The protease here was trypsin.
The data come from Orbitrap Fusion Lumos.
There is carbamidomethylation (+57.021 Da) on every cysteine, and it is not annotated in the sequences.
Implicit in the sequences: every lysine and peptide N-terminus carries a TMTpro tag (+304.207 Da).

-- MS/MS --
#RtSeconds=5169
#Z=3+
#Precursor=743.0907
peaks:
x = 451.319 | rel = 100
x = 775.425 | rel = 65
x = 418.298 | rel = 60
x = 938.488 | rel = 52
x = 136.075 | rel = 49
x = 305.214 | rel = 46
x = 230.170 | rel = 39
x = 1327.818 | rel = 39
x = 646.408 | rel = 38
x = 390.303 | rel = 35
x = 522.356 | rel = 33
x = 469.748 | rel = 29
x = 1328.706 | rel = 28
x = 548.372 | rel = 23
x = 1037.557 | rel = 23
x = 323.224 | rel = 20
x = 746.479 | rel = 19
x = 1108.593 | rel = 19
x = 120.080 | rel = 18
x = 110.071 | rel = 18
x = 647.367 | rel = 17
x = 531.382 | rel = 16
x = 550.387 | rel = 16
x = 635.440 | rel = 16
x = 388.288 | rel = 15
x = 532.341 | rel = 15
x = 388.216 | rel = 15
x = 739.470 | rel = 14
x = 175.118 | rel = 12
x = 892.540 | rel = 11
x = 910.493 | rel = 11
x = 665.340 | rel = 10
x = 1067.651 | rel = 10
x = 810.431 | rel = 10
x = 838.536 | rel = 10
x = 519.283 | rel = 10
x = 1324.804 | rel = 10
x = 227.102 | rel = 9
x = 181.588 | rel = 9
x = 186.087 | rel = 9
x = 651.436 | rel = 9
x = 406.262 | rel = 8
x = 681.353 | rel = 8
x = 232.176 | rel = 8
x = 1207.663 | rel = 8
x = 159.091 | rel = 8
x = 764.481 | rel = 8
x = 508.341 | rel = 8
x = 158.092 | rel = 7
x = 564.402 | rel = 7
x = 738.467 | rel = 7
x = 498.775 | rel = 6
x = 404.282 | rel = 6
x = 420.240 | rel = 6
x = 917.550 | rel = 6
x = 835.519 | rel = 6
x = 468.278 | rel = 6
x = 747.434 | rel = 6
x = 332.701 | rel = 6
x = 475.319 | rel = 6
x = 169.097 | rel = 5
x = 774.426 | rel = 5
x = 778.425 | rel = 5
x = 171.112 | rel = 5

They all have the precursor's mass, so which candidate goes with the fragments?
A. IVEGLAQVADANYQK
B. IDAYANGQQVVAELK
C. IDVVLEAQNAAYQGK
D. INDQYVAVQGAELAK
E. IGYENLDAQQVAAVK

Candidate D, INDQYVAVQGAELAK. b and y ion matches: 3 for A, 4 for B, 3 for C, 14 for D and 4 for E.

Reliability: 0.99
Interpreted peaks:
* 451.32 = y1
* 522.36 = y2
* 635.44 = y3
* 764.48 = y4
* 835.52 = y5
* 892.54 = y6
* 418.30 = b1
* 532.34 = b2
* 647.37 = b3
* 775.43 = b4
* 938.49 = b5
* 1037.56 = b6
* 1108.59 = b7
* 1207.66 = b8
* 746.48 = y4-H2O
* 390.30 = a1
* 747.43 = a4
* 910.49 = a5
* 158.09 = int(QG-CO)
* 171.11 = int(VA)
* 186.09 = int(QG)
* 136.08 = imm(Y)
* 305.21 = cleaved tag